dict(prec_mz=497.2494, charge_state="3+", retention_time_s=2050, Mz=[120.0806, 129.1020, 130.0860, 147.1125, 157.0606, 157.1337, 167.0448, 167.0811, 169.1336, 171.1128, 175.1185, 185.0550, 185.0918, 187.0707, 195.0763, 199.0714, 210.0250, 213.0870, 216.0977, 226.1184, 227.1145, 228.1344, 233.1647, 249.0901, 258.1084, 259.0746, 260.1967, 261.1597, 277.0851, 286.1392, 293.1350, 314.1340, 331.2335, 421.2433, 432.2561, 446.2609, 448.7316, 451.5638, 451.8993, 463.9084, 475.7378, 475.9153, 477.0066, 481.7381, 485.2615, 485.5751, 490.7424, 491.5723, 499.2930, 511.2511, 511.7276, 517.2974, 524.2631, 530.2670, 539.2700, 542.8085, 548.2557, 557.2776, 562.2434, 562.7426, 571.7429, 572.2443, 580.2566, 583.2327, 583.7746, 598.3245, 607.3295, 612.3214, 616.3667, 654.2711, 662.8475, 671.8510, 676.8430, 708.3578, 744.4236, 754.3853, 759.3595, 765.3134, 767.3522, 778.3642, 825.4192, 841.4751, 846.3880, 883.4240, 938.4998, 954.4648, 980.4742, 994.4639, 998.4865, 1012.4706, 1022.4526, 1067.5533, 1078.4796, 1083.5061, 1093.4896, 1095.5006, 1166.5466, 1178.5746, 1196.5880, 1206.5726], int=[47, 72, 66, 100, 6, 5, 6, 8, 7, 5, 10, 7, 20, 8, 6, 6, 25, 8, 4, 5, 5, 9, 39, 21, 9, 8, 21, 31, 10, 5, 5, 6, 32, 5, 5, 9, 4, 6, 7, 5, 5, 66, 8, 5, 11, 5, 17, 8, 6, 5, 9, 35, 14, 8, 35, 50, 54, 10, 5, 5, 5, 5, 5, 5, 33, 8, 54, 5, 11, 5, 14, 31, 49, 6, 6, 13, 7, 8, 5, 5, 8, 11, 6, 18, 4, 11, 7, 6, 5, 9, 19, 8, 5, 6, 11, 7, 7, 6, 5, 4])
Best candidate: M[+15.9949]EESRPGAVADALK
Certainty: 0.99
Molecular formula: C61H104N18O23S
Calculated mass: 1488.7242 Da
Precursor error: +1.4 ppm
Cleavages seen: 12 of 13
Fragment assignments:
* 129.1020 = y1-H2O
* 130.0860 = y1-NH3
* 147.1125 = y1
* 213.0870 = b2-CH4SO
* 226.1184 = internal-PGA
* 228.1344 = internal-GAV
* 249.0901 = a2
* 258.1084 = internal-ADA
* 259.0746 = b2-H2O
* 260.1967 = y2
* 277.0851 = b2
* 286.1392 = internal-VAD
* 331.2335 = y3
* 421.2433 = y9++
* 446.2609 = y4
* 475.9153 = precursor-CH4SO+++
* 491.5723 = precursor-NH3+++
* 499.2930 = y10++
* 511.2511 = internal-PGAVAD
* 517.2974 = y5
* 542.8085 = y11++
* 571.7429 = b11-NH3++
* 572.2443 = b11-NH3++ 13C
* 580.2566 = b11++
* 598.3245 = y12-H2O++
* 607.3295 = y12++
* 616.3667 = y6
* 662.8475 = y13-H2O++
* 671.8510 = y13++
* 744.4236 = y8
* 841.4751 = y9
* 980.4742 = b10-CH4SO
* 1095.5006 = b11-CH4SO
* 1166.5466 = b12-CH4SO

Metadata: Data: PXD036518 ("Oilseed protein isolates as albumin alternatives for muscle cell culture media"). Conditions of this sample: organism: Glycine max; material: soybean protein isolate; extract: alkaline extraction, acid precipitation, soluble at pH 7.2, ultrafiltration 3 kDa. The proteins had been digested by trypsin. MS2 spectra: HCD, acquired on Orbitrap Exploris 480.